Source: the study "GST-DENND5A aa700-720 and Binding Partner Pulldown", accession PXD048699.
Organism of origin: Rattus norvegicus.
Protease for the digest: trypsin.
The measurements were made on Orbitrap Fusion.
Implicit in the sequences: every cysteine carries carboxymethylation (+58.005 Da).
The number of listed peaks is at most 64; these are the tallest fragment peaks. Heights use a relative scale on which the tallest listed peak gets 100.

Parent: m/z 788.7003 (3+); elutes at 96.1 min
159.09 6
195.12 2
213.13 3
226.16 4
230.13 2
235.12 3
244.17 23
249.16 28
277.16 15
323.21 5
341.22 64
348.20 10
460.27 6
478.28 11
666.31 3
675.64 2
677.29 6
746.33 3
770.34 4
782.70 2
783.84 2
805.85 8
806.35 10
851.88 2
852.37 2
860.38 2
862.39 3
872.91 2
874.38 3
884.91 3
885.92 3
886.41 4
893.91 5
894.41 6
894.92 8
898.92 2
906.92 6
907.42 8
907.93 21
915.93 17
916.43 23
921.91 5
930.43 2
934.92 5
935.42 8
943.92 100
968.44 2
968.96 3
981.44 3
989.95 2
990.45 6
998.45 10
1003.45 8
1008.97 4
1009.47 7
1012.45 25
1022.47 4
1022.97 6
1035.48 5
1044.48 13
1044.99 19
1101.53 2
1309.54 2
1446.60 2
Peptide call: YIAWPLQGWQATFGGGDHPPK + a calcium ion in place of two protons (+37.947 Da) (site open)
Est. probability: 0.40
Measured neutral mass: 2363.079 Da
Annotated peaks: 159.09 [imm. W], 195.12 [int PP], 226.16 [y2-H2O], 235.12 [int HP], 244.17 [y2], 249.16 [a2], 277.16 [b2], 323.21 [y3-H2O], 341.22 [y3], 348.20 [b3], 460.27 [y4-H2O], 478.28 [y4], 782.70 [precursor-H2O+++], 906.92 [y17-H2O++], 907.42 [y17-NH3++], 915.93 [y17++], 916.43 [y17++ M+1], 1003.45 [b18-H2O++], 1008.97 [y18++], 1009.47 [y18++ M+1], 1012.45 [b18++], 1035.48 [y19-H2O++], 1044.48 [y19++], 1044.99 [y19++ M+1]